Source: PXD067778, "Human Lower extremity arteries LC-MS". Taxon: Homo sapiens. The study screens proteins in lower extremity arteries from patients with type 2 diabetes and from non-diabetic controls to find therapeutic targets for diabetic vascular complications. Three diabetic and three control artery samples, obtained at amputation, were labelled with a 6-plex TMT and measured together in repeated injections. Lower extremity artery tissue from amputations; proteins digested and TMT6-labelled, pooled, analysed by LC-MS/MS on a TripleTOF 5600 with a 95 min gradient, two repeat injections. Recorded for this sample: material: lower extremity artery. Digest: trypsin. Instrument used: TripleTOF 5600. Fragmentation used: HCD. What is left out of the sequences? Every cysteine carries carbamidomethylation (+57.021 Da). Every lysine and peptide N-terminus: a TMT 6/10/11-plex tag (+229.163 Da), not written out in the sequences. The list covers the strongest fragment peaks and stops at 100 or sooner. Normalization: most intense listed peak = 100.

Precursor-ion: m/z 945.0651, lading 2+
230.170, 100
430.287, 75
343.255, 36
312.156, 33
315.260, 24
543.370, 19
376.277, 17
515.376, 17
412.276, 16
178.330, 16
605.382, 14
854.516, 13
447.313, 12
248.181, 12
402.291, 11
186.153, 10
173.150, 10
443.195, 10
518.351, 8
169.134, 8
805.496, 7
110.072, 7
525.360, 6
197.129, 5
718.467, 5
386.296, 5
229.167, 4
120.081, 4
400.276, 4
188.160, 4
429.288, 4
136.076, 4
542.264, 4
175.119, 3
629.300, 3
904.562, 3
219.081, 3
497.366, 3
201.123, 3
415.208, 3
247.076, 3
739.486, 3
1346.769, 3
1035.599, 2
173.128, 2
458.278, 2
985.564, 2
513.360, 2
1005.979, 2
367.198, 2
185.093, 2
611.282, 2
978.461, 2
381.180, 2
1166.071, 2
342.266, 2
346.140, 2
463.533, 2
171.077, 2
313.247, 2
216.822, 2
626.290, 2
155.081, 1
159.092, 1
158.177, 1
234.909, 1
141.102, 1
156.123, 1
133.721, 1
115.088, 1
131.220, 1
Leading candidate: ISIPVDMVSISAAK [99%]
Molecular formula: C79[13C]8H151N17[15N]2O24S
Precursor error: +2.5 ppm
Explained intensity: 78%
Bond coverage: 12 of 13
Protein: Nebulin (NEB, P20929)
Species: Homo sapiens
Order taken from the database: P4-V5
Peak annotations: [(169.134, "PV-CO internal"), (173.128, "SI-CO internal"), (197.129, "PV internal"), (201.123, "SI internal"), (219.081, "DM-CO internal"), (230.170, "intact tag"), (247.076, "DM internal"), (312.156, "PVD internal"), (315.260, "a1"), (343.255, "b1"), (376.277, "y1"), (402.291, "a2"), (412.276, "b2-H2O"), (430.287, "b2"), (443.195, "PVDM internal"), (447.313, "y2"), (515.376, "a3"), (518.351, "y3"), (525.360, "b3-H2O"), (542.264, "PVDMV internal"), (543.370, "b3"), (605.382, "y4"), (629.300, "PVDMVS internal"), (718.467, "y5"), (739.486, "b5"), (805.496, "y6"), (854.516, "b6"), (904.562, "y7"), (985.564, "b7"), (1035.599, "y8"), (1346.769, "y11")]